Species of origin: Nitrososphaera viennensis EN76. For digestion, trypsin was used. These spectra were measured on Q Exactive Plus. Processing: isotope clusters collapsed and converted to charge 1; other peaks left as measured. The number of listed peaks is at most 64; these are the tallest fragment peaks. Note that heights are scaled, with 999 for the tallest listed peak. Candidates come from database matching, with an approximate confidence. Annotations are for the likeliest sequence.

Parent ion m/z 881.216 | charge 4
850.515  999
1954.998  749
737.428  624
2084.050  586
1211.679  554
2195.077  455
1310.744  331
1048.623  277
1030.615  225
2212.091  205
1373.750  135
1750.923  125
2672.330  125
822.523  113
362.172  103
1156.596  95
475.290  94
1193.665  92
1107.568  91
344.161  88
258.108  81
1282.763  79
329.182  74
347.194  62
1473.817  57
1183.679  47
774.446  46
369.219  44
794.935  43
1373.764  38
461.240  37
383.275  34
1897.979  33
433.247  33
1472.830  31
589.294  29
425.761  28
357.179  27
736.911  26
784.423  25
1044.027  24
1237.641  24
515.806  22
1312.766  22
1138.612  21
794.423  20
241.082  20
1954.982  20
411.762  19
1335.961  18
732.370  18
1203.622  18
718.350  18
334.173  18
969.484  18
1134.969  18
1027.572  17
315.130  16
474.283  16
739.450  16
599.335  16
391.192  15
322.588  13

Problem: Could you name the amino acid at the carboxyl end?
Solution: Residue: lysine (K).

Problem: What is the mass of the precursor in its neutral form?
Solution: 3520.835 Da, from (m/z − 1.00728) × 4.

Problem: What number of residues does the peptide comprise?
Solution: 30 residues long.

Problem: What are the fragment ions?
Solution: 258.11 -> internal QE, 315.13 -> internal QEG, 329.18 -> y3-H2O, 344.16 -> internal PTY-H2O, 347.19 -> y3, 357.18 -> internal VQE, 362.17 -> internal PTY, 369.22 -> b6^2, 383.28 -> b3, 425.76 -> b7^2, 461.24 -> internal PTYV, 474.28 -> b8^2, 475.29 -> y4, 515.81 -> b9-H2O^2, 589.29 -> internal PTYVQ, 736.91 -> y13^2, 737.43 -> b6, 774.45 -> y6, 784.42 -> b13^2, 794.42 -> y14^2, 822.52 -> a7, 850.52 -> b7, 969.48 -> y17-NH3^2, 1027.57 -> y8-H2O, 1030.62 -> b9-H2O, 1048.62 -> b9, 1183.68 -> a10, 1193.67 -> b10-H2O, 1211.68 -> b10, 1237.64 -> y21^2, 1310.74 -> b11, 1373.75 -> y12, 1472.83 -> y13, 1750.92 -> y15, 1897.98 -> y16, 1955.00 -> y17, 2084.05 -> y18, 2195.08 -> y19-NH3, 2212.09 -> y19, 2672.33 -> y23

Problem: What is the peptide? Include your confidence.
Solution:
#1 ILRPQEIPTYVQEGFYDVGITGRDWIKEAK 0.99

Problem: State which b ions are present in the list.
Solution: b3, b6, b7, b8, b9, b10, b11 and b13.